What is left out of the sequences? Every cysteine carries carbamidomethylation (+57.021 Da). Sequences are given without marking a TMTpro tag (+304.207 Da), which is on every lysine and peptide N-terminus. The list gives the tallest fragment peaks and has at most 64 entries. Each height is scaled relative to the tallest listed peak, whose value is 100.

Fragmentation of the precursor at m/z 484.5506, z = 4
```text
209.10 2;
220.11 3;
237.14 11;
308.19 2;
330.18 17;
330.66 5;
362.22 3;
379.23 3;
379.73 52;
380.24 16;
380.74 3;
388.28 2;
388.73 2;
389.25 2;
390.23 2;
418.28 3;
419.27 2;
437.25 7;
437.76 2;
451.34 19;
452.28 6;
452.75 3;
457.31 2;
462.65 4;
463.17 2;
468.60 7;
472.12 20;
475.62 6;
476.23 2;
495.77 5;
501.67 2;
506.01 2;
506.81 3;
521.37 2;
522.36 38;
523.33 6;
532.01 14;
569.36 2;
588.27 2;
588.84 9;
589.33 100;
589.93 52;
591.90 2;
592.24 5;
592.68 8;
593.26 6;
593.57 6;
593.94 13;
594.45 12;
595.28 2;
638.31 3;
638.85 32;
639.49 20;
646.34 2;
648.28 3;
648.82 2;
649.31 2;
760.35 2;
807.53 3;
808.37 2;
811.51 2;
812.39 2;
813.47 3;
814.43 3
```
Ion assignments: 451.34 = y1; 522.36 = y2; 379.73 = y4(2+); 437.25 = y5(2+); 418.28 = b1; 532.01 = b4(2+); 589.33 = b5(2+); 638.85 = b6(2+); 472.12 = b7(3+); 330.18 = y3(2+) or y6(3+); 452.28 = y1 iso1; 523.33 = y2 iso1
Proposed sequence: LPKDDVHAK (0.99)
Modifications: only the fixed ones; Formula: C69[13C]21H150N16[15N]6O23; Theoretical neutral mass: 1934.1771 Da; Mass error: -2.0 ppm; Intensity explained: 54%; Bonds covered: 6 of 8; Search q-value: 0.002; Taxon: Homo sapiens; Order not fixed by the main ion series: P2-D4

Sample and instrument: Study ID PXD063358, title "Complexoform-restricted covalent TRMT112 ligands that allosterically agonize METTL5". Derived from Homo sapiens. Experimental condition: strain: Ramos; material: cells; extract: streptavidin enrichment of probe-labelled proteins (protein-directed ABPP); method: TMT multiplex, MS3, Orbitrap; multiplexed conditions: DMSO or competitors FWG-1A, FWG-1B, FWG-2A, FWG-2B (50 µM, 3 h) followed by alkyne probes FWG-3A, FWG-3B, FWG-4A, FWG-4B (10 µM, 1 h); fraction: 08. The protein sample was treated with trypsin for digestion. Fragmentation type: CID. Low-resolution MS/MS; allow 0.5 m/z on fragment masses.